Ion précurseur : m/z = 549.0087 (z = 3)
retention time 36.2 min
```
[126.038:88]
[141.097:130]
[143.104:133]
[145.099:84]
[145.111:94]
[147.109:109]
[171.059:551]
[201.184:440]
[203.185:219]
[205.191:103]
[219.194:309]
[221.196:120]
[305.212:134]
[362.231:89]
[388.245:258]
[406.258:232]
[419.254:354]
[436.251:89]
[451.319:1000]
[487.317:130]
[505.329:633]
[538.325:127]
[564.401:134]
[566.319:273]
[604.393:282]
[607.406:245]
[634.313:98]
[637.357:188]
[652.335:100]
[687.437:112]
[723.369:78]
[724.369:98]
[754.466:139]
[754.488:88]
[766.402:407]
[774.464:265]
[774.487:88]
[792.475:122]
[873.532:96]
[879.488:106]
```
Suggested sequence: [iTRAQ8plex]-TVVTSVFGVK[iTRAQ8plex]
Conf.: 99%
Formula: C62[13C]14H129N17[15N]2O20; Theoretical neutral mass: 1644.0072 Da; Precursor mass error: -1.8 ppm; Matched intensity: 41%; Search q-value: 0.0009; Source protein: Isoleucine--tRNA ligase, cytoplasmic (Iars1, Q8BU30); Species: Mus musculus; Order taken from the database: T4-S5, G8-V9
What each peak is: 451.319 [y1] | 607.406 [y3] | 754.466 [y4] | 406.258 [b1] | 505.329 [b2] | 604.393 [b3] | 792.475 [b5] | 487.317 [b2-H2O] | 687.437 [b4-H2O] | 774.464 [b5-H2O] | 873.532 [b6-H2O] | 305.212 [whole tag]

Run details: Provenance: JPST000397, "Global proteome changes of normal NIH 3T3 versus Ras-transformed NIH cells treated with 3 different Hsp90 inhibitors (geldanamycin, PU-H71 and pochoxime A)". The sample derives from Mus musculus. Sample details: material: cultured fibroblast cells; time: 24 h treatment; medium: DMEM with 10% fetal bovine serum; mixed in run: normal NIH-3T3 and Ras-transformed NIH-3T3 cells treated with vehicle (DMSO), geldanamycin, PU-H71 or pochoxime A. Peptides were generated by digestion with trypsin. Spectrometer: TripleTOF 5600.